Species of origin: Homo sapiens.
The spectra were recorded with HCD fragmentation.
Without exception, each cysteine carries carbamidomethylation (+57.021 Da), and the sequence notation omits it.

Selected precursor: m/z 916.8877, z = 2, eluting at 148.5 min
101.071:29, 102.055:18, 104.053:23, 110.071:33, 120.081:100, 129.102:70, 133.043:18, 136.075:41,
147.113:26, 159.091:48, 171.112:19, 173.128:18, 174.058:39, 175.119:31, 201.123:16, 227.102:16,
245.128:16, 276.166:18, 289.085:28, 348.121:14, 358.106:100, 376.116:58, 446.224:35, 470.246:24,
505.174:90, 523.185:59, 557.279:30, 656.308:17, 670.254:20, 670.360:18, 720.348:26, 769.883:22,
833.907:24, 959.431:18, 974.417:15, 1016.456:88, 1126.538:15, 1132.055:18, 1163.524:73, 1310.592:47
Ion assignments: y1 +R = 175.119 | y2 +T = 276.166 | y4 +GH = 470.246 | y5 +S = 557.279 | y6 +L = 670.360 | y8 +CE = 959.431 | y9 +G = 1016.456 | y10 +F = 1163.524 | y11 +F = 1310.592 | b1 +(+42.01)-M = 174.058 | b2 +D = 289.085 | b3 +S = 376.116 | b4 +F = 523.185 | b5 +F = 670.254 | b3-H2O = 358.106 | b4-H2O = 505.174 | a3 = 348.121 | int. LS-CO = 173.128 | int. LS = 201.123 | immonium E = 102.055 | immonium M = 104.053 | immonium H = 110.071 | immonium F = 120.081 | immonium C(cam) = 133.043
Proposed peptide: (+42.01)-MDSFFFGCELSGHTR (confidence 99%)
PTMs: acetylation on the N-terminus
Molecular formula: C80H113N21O25S2
Precursor mass error: -2.7 ppm
Species: Homo sapiens
Measured neutral mass: 1831.761 Da
Stretches of unproven order: C8-E9, G12-H13